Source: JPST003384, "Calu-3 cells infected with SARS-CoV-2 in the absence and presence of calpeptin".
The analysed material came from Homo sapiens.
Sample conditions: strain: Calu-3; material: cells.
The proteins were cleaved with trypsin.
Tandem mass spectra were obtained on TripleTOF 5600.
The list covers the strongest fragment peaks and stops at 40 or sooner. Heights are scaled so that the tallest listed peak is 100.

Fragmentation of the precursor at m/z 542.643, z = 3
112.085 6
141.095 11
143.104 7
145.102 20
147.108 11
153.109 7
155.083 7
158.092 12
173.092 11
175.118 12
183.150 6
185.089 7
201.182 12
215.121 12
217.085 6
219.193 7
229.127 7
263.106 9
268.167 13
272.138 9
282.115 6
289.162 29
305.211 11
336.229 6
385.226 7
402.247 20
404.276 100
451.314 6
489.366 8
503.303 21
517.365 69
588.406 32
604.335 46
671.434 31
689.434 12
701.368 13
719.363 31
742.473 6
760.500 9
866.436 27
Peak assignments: 175.118 y1; 289.162 y3; 402.247 y4; 503.303 y5; 604.335 y6; 719.363 y7; 866.436 y8; 404.276 b1; 517.365 b2; 588.406 b3; 760.500 b5; 158.092 y1-17; 272.138 y3-17; 385.226 y4-17; 701.368 y7-18; 671.434 b4-18; 742.473 b5-18; 489.366 a2; 155.083 internal AT-18; 173.092 internal AT; 305.211 cleaved tag
Likeliest peptide: (itraq8)-VLATAFDTTLGGR
How sure: 0.99
PTMs: an iTRAQ 8-plex tag on the N-terminus
Molecular formula: C65[13C]7H120N19[15N]O22
Matched intensity: 75%
Bond coverage: 10 of 12
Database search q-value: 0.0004
Organism: Homo sapiens
Neutral mass: 1624.907 Da
Order not shown by the fragments: T4-A5